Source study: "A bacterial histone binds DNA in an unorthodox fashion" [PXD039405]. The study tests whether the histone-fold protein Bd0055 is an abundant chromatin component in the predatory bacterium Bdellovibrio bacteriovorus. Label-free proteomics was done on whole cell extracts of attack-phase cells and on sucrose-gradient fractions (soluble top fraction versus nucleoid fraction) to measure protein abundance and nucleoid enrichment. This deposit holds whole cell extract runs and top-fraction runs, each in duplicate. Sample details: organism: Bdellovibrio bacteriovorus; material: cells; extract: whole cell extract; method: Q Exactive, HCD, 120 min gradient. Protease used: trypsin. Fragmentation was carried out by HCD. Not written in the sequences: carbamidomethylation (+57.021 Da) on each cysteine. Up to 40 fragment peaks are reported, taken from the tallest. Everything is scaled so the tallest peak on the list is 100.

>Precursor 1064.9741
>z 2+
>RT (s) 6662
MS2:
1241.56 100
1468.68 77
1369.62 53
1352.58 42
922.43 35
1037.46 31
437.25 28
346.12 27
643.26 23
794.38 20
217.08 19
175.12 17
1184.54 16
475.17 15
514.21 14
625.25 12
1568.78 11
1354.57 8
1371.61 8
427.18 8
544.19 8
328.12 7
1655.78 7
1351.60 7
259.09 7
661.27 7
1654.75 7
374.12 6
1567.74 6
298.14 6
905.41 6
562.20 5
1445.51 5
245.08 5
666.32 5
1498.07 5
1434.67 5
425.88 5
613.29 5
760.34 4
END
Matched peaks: 175.12 (y1 +R); 437.25 (y3 +YV); 666.32 (y5 +ND); 794.38 (y7 +GA); 922.43 (y8 +Q); 1037.46 (y9 +D); 1184.54 (y10 +F); 1241.56 (y11 +G); 1369.62 (y12 +Q); 1468.68 (y13 +V); 1567.74 (y14 +V); 1654.75 (y15 +S); 217.08 (b2 +TD); 346.12 (b3 +E); 475.17 (b4 +E); 562.20 (b5 +S); 661.27 (b6 +V); 760.34 (b7 +V); 905.41 (y8-NH3); 1351.60 (y12-H2O); 1352.58 (y12-NH3); 328.12 (b3-H2O); 544.19 (b5-H2O); 643.26 (b6-H2O); 245.08 (int(DE)); 259.09 (int(EE)); 374.12 (int(DEE))
Best match: TDEESVVQGFDQGANDYVR (confidence 0.99)
Calculated monoisotopic mass: 2127.9345 Da | Cleavages seen: 14 of 18 | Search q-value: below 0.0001 | Organism: Bdellovibrio bacteriovorus | Residues the ladder does not order: T1-D2, G13-A14, N15-D16, Y17-V18